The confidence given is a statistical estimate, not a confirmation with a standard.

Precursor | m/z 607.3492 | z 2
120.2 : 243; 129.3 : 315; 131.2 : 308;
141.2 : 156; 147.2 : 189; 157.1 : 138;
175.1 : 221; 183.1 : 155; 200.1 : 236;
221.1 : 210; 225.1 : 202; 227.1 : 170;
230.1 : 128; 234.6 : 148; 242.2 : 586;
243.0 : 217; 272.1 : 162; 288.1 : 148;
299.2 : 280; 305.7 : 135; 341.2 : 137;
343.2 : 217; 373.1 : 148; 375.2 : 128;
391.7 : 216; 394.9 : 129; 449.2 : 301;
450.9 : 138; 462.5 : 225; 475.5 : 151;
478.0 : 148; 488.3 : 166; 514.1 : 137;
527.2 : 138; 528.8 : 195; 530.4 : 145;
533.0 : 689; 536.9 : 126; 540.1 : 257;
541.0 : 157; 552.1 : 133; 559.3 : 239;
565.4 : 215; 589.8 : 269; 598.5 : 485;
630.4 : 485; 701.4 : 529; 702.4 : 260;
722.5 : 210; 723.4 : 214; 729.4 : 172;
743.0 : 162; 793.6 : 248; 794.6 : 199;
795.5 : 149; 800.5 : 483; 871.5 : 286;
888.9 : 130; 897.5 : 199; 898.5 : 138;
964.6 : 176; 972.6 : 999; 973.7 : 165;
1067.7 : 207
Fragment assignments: 175.1 = y1 +R; 375.2 = y3 +AE; 488.3 = y4 +I; 559.3 = y5 +A; 630.4 = y6 +A; 701.4 = y7 +A; 800.5 = y8 +V; 871.5 = y9 +A; 972.6 = y10 +T; 242.2 = b2 +IQ; 343.2 = b3 +T; 157.1 = y1-H2O; 225.1 = b2-NH3; 598.5 = precursor-H2O++; 702.4 = y7 isotope; 973.7 = y10 isotope
Interpretation: IQTAVAAAIAER
Reliability: 0.99
Cleavages seen: 9 of 11

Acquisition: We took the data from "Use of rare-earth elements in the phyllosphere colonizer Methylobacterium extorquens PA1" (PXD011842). Organism(s): Methylorubrum extorquens PA1. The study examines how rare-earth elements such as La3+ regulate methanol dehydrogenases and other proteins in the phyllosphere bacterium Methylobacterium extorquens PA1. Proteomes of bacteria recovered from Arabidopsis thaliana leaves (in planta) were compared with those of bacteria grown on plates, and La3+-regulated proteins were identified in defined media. Sample details: strain: PA1; material: bacterial cells. Proteins were cut into peptides with trypsin. Precursors were fragmented using HCD; instrument: Orbitrap Fusion. Expect fragment mass errors of up to 0.5 m/z.